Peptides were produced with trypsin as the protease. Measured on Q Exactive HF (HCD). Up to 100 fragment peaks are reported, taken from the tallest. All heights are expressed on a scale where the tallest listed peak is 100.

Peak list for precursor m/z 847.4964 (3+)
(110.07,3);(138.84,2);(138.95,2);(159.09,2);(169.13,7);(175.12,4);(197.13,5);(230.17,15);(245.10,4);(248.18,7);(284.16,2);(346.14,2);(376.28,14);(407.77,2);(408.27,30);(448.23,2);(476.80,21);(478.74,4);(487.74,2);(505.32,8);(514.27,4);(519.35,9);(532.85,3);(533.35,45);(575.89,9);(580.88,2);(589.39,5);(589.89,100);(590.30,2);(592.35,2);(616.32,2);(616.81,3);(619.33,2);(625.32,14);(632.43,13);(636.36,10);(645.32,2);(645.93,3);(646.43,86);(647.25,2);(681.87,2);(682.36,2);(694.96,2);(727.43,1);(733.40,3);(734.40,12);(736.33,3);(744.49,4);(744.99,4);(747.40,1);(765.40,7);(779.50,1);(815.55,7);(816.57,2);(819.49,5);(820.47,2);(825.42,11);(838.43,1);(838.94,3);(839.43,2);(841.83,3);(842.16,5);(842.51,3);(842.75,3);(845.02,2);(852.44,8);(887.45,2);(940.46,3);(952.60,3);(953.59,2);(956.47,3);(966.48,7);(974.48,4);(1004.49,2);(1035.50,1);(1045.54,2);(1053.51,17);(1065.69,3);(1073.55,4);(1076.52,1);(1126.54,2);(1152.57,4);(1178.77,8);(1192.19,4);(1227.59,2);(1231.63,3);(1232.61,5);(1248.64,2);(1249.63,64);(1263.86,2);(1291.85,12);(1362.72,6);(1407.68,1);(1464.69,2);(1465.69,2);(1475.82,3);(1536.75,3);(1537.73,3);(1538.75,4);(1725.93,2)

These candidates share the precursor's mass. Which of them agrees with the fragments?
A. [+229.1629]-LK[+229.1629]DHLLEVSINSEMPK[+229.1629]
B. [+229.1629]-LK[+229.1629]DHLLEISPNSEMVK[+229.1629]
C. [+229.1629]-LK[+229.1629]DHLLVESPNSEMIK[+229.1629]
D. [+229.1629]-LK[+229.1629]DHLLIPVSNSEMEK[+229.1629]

The answer is D, [+229.1629]-LK[+229.1629]DHLLIPVSNSEMEK[+229.1629]. Tally of matched b and y ions: 13 for A, 13 for B, 13 for C and 26 for D.

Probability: 0.99
What each peak is: {"y1": 376.28, "y2": 505.32, "y3": 636.36, "y4": 765.40, "y5": 852.44, "y6": 966.48, "y7": 1053.51, "y8": 1152.57, "y9": 1249.63, "y9++": 625.32, "y10": 1362.72, "y10++": 681.87, "y13": 1725.93, "b3": 815.55, "b3++": 408.27, "b4": 952.60, "b4++": 476.80, "b5": 1065.69, "b5++": 533.35, "b6": 1178.77, "b6++": 589.89, "b7": 1291.85, "b7++": 646.43, "b8++": 694.96, "b9++": 744.49, "b11++": 845.02, "y3-NH3": 619.33, "y7-H2O": 1035.50, "y9-H2O": 1231.63, "y9-NH3": 1232.61, "y9-H2O++": 616.32, "y9-NH3++": 616.81, "b6-H2O++": 580.88, "a7": 1263.86, "precursor-NH3+++": 841.83, "int PV-CO": 169.13, "int PV": 197.13, "int PVS": 284.16, "imm. H": 110.07, "cleaved tag": 230.17, "y10++ 13C": 682.36, "b9++ 13C": 744.99, "precursor-NH3+++ 13C": 842.16}